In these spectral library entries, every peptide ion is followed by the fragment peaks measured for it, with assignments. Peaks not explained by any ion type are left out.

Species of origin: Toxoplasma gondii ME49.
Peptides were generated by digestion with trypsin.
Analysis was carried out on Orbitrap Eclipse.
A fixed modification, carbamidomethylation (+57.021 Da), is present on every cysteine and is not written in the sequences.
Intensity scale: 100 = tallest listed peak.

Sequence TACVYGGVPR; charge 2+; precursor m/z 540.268
133.043|31(immonium C(cam)) 136.076|4(immonium Y) 145.097|19(a2) 173.092|11(b2) 175.119|11(y1) 232.112|22(internal CV-CO) 255.145|9(y2-NH3) 260.107|11(internal CV) 272.171|8(y2) 333.123|17(b3)
428.260|6(y4) 454.221|8(y8++) 485.283|31(y5) 648.347|100(y6) 747.414|40(y7) 907.444|37(y8)
Reliability: 0.99